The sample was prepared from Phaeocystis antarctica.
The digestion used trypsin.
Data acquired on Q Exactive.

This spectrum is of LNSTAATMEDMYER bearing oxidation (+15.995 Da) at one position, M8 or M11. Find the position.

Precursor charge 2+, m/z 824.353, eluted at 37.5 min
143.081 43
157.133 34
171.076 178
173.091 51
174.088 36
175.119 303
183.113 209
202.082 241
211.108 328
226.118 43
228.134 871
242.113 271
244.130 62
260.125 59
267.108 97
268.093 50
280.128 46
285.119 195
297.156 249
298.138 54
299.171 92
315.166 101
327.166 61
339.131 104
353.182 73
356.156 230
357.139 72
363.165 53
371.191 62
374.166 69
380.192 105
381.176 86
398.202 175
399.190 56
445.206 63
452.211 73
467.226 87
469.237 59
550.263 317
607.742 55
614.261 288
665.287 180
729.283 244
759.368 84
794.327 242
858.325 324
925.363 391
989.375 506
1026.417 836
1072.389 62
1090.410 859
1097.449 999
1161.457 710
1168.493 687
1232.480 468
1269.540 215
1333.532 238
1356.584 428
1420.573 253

Localized to M11: LNSTAATMEDM(+15.99)YER. For y4 at 614.261, y5 at 729.283 and y6 at 858.325, M11 gives a match and placement on M8 gives none.

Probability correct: 99%
Fragment assignments: 143.081: AA internal, 173.091: TA internal, 174.088: NS-CO internal, 175.119: y1, 202.082: NS internal, 211.108: b2-NH3, 226.118: TAA-H2O internal, 228.134: b2, 242.113: STA-H2O internal, 244.130: TAA internal, 260.125: STA internal, 297.156: b3-H2O, 298.138: b3-NH3, 315.166: b3, 374.166: NSTA internal, 398.202: b4-H2O, 399.190: b4-NH3, 467.226: y3, 469.237: b5-H2O, 550.263: y4-CH4SO, 607.742: y10-H2O(2+), 614.261: y4, 665.287: y5-CH4SO, 729.283: y5, 794.327: y6-CH4SO, 858.325: y6, 989.375: y7, 1026.417: y8-CH4SO, 1072.389: y8-H2O, 1090.410: y8, 1097.449: y9-CH4SO, 1161.457: y9, 1168.493: y10-CH4SO, 1232.480: y10, 1269.540: y11-CH4SO, 1333.532: y11, 1420.573: y12